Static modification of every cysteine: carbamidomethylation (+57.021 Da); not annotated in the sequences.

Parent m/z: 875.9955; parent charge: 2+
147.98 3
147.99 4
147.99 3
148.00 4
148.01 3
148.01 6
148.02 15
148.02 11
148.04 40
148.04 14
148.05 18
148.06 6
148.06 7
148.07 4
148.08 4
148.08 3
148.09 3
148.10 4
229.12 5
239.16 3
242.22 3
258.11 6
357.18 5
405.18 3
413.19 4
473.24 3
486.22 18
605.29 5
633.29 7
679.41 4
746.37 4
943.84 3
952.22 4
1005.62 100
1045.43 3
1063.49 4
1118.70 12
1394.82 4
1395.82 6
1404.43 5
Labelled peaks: 1005.62 y9; 486.22 b4; 1118.70 y10; 633.29 b5; 1395.82 y12 iso1; 258.11 internal QE; 357.18 b3; 229.12 b2; 605.29 a5; 679.41 internal PLINQI; 1394.82 y12; 746.37 b6; 405.18 internal QEF
Ranking:
  DLQEFIPLINQITAK(+8) 75%
  none of these 25%
Precursor neutral mass: 1749.976 Da

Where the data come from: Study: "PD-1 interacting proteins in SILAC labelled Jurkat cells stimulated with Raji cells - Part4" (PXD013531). The analysed material came from Homo sapiens. Recorded for this sample: strain: Jurkat T cells with heavy-labelled Raji B cells; material: PD-1-OST affinity-purified complexes from cell lysate; extract: Strep-Tactin affinity purification. The enzyme used for digestion was trypsin. Spectrometer: Orbitrap Fusion Lumos. Processing: isotope clusters collapsed and converted to charge 1; other peaks left as measured.